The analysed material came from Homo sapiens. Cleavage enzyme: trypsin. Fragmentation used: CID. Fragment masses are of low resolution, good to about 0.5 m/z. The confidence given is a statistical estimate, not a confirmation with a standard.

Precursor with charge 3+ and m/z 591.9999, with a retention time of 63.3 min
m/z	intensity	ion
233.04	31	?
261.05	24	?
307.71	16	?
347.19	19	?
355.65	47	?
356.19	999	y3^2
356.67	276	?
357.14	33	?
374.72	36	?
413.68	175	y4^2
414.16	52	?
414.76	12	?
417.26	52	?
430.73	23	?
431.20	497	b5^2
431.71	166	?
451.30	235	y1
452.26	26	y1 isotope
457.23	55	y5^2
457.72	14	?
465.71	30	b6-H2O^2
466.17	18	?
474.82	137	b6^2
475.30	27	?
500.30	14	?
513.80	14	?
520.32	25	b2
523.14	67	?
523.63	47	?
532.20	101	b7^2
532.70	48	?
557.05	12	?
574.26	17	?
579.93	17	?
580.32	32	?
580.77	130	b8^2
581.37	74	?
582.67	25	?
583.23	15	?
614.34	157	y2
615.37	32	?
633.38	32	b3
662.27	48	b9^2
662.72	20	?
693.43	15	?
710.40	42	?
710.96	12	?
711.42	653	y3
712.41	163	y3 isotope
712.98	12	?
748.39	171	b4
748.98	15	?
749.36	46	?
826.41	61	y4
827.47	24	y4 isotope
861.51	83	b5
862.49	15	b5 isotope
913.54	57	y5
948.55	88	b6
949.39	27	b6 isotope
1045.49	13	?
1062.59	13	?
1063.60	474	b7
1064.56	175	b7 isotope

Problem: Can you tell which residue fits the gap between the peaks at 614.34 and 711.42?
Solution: Gap 97.08: proline (P), residue mass 97.05.

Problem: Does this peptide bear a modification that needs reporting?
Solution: Yes, specifically a TMTpro tag on the N-terminus and a TMTpro tag on K10.

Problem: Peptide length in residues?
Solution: Residues: 10.

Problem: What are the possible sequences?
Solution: (tmtpro)-SQLDISDPYK(tmtpro) - 0.99